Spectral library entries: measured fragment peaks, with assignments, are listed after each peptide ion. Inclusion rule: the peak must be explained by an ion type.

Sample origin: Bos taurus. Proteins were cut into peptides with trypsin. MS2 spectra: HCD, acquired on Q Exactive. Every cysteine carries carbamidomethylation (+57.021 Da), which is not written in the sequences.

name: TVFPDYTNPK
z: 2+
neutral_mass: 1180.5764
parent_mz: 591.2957
   Product m/z      Rel. Int.     assignment
       147.113             24             y1
       173.128            100             a2
       183.112              6         b2-H2O
       184.108              7 internal-NP-CO
       185.091              9 internal-PD-CO
       201.123             73             b2
       212.103             20    internal-NP
       213.086             13    internal-PD
       244.165             22             y2
       265.118             14    internal-YT
       417.703             74           y7^2
       459.252              8             y4
       491.239             29           y8^2
       582.287              7 precursor-H2O^2
       622.319             17             y5
       737.344             28             y6
       834.399             95             y7
       981.475             40             y8
//
Estimated confidence: firm, 99%

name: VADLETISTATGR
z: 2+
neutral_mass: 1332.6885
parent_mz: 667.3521
   Product m/z      Rel. Int.     assignment
       143.118             18             a2
       171.113             20             b2
       175.119              4             y1
       201.123             14    internal-IS
       215.139              4    internal-TI
       229.118             11    internal-DL
       232.140              5             y2
       243.134             10    internal-LE
       286.139             69             b3
       300.155              6   internal-ADL
       333.187              7             y3
       358.160              8   internal-DLE
       371.229             15             a4
       399.225             10             b4
       404.223              9             y4
       429.197             10  internal-ADLE
       459.209              3  internal-DLET
       505.273             20             y5
       528.265              7             b5
       592.304             82             y6
       611.303             14         b6-H2O
       658.343              6 precursor-H2O^2
       705.389             42             y7
       724.383              5         b7-H2O
       788.421              3         y8-H2O
       806.436            100             y8
       917.468             12         y9-H2O
       935.478             73             y9
      1048.561             18            y10
      1145.579              4        y11-H2O
      1163.590             32            y11
      1234.628              8            y12
//
Estimated confidence: firm, 99%

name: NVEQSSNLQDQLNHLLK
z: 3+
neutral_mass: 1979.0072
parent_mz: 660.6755
   Product m/z      Rel. Int.     assignment
       147.113             13             y1
       186.124            100             a2
       197.092              4         b2-NH3
       201.123             19 internal-VE-CO
       214.119             33             b2
       229.119             16    internal-VE
       240.098              9 internal-EQ-H2O
       242.150              3    internal-LQ
       258.108              6    internal-EQ
       260.197              8             y2
       343.160              8             b3
       373.279              5             y3
       510.340              6             y4
       624.383              9             y5
       668.375              4          y11^2
       711.889              8          y12^2
       737.462              5             y6
       746.885              4      y13-NH3^2
       747.381              6  y13-NH3^2 13C
       755.406             21          y13^2
       810.426              5      y14-H2O^2
       810.924             16      y14-NH3^2
       819.442              7          y14^2
       819.937              8      y14^2 13C
       865.532              9             y7
       874.954             16      y15-H2O^2
       875.448             19      y15-NH3^2
       883.957             26          y15^2
       963.517              4         y8-NH3
       980.554             17             y8
      1091.582              9         y9-NH3
      1108.620             14             y9
      1221.694              6            y10
      1509.790              4            y13
//
Estimated confidence: firm, 99%